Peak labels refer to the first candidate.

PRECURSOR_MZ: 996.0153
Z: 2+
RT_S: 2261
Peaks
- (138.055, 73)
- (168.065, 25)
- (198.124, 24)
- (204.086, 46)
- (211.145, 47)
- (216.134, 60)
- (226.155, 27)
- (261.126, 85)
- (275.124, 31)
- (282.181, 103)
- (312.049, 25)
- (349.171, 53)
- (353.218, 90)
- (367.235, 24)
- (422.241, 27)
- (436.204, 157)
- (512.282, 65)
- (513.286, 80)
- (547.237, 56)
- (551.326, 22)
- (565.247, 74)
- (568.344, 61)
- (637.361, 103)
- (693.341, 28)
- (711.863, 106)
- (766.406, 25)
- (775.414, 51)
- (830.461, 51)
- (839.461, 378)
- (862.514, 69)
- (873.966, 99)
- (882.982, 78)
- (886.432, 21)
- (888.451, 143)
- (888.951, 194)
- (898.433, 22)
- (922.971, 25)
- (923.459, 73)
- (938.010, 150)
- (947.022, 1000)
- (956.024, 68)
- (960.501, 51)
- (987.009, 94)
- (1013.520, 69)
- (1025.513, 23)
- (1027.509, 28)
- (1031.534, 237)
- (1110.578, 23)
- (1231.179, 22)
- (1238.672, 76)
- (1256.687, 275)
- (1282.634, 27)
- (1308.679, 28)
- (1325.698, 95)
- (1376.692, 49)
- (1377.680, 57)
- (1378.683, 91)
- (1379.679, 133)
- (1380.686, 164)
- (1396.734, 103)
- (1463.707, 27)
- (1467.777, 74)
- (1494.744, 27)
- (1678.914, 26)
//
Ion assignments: 349.17 -> y3, 436.20 -> y4, 565.25 -> y5, 693.34 -> y6, 1031.53 -> y10, 1256.69 -> y12, 888.45 -> y17++, 216.13 -> b2, 568.34 -> b6, 960.50 -> b9, 922.97 -> b18++, 547.24 -> y5-H2O, 1013.52 -> y10-H2O, 1238.67 -> y12-H2O, 1325.70 -> y13-H3PO4, 1396.73 -> y14-H3PO4, 1467.78 -> y15-H3PO4, 839.46 -> y17-H3PO4++, 198.12 -> b2-H2O, 551.33 -> b6-NH3, 637.36 -> b7-H3PO4, 862.51 -> b9-H3PO4, 1110.58 -> b11-H2O, 873.97 -> b18-H3PO4++, 947.02 -> prec-H3PO4++, 987.01 -> prec-H2O++, 211.15 -> int PL, 226.16 -> int KP, 282.18 -> int PLA, 353.22 -> int PLAA, 888.95 -> y17++ 13C
Peptide: SKPLAAS[+79.9663]PKPAGLKESSDK
Estimated confidence: confident
Mods: phosphorylation on S7
Formula: C83H144N23O31P
Calculated mass: 1990.0136 Da
Precursor error: +1.2 ppm
Explained intensity: 68%
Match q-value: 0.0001
Measured neutral mass: 1990.016 Da

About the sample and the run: Organisms in this study: Macaca mulatta and Rattus norvegicus. Recorded for this sample: material: dorsolateral prefrontal cortex; time: 7 years of age; age group: young; extract: heat-stable fraction, TiO2 phosphopeptide enrichment. Proteolytic enzyme: trypsin. Data were collected on Q Exactive.